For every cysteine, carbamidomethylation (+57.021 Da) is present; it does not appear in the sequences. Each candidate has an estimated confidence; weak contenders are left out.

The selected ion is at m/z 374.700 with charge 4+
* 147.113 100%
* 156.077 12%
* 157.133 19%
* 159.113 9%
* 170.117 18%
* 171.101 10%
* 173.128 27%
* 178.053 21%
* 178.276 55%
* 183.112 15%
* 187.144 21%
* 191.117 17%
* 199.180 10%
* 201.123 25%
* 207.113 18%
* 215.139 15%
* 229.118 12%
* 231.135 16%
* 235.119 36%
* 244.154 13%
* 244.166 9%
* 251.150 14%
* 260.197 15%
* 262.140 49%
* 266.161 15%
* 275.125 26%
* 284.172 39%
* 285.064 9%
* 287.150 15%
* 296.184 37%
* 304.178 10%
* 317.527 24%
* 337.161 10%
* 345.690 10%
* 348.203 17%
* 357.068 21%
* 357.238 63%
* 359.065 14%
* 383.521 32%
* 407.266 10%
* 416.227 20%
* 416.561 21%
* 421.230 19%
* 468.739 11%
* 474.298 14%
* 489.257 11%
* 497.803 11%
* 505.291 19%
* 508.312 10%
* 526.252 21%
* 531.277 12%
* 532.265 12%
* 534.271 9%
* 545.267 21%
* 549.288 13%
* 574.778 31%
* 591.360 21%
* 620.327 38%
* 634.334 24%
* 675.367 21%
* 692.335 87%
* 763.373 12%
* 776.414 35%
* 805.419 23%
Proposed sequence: AFRVSSDLAQHHK
Confidence in the match: 0.99
Monoisotopic mass: 1494.7692 Da | Bond coverage: 6 of 12 | Order not fixed by the main ion series: A1-D7
Identified fragments: 147.113 y1, 284.172 y2, 421.230 y3, 549.288 y4, 620.327 y5, 763.373 b7, 266.161 y2-H2O, 531.277 y4-H2O, 532.265 y4-NH3, 191.117 a2

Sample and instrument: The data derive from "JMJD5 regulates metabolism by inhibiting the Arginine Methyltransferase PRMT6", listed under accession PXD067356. Species listed for the study: Homo sapiens and Mus musculus. PAC digest on HILIC beads (KingFisher) with trypsin; nanoLC on 25 cm Aurora C18 column, 70 min gradient; Orbitrap Fusion Lumos, DIA mode (45 windows). Recorded for this sample: genotype: JMJD5 wild type. The proteins were cleaved with trypsin. Spectra were recorded on Orbitrap Fusion Lumos using HCD fragmentation.